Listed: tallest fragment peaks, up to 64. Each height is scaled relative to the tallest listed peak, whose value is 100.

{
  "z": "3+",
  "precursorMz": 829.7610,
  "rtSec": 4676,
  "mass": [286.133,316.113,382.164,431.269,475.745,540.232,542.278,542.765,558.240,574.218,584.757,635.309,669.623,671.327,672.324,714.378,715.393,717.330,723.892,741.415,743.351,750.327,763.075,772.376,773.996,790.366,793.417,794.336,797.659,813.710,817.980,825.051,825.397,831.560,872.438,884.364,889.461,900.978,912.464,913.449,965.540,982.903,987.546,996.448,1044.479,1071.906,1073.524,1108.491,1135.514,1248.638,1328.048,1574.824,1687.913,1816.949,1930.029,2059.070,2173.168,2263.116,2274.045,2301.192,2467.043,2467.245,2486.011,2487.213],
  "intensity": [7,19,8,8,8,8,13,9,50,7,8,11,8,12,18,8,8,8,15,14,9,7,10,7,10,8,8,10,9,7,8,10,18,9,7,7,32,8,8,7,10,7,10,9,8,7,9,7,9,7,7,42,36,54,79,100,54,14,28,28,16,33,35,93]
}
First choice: GEELELELESDIKLPETTSVQK [90%]
PTMs: none; Theoretical neutral mass: 2486.2639 Da; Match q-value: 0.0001
Peak annotations: 316.113 [b3]; 540.232 [b5-H2O]; 558.240 [b5]; 671.327 [b6]; 872.438 [y8-NH3]; 889.461 [y8]; 913.449 [b8]; 1574.824 [y14]; 1687.913 [y15]; 1816.949 [y16]; 1930.029 [y17]; 2059.070 [y18]; 2301.192 [y20]

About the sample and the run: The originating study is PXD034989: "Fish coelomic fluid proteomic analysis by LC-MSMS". Enzyme: trypsin. Acquisition was done on timsTOF Pro.